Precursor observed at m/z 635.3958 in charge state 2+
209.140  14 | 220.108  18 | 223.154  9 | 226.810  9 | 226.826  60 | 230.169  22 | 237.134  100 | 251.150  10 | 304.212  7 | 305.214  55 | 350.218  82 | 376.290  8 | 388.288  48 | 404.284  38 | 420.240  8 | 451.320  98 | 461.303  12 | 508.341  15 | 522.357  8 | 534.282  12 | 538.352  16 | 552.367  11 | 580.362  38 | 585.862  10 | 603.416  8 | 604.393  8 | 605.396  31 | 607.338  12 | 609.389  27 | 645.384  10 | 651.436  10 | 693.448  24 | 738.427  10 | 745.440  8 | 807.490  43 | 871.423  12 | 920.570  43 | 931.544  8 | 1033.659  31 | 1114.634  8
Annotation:
* 451.320 = y1 +K(+304.21)
* 580.362 = y2 +E
* 693.448 = y3 +L
* 807.490 = y4 +N
* 920.570 = y5 +I
* 1033.659 = y6 +I
* 585.862 = y7^2 +H
* 237.134 = b2 +VH
* 350.218 = b3 +I
* 209.140 = a2
* 223.154 = internal HI-28
* 251.150 = internal HI
* 305.214 = tag ion
Sequence: VHIINLEK(+304.21), high
PTMs: a TMTpro tag on K8 | Precursor mass error: -0.5 ppm | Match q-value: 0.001 | Observed mass: 1268.777 Da | Residues whose order the peaks leave open: none

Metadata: Protein digestion was performed with trypsin. MS/MS acquired on Orbitrap Fusion Lumos.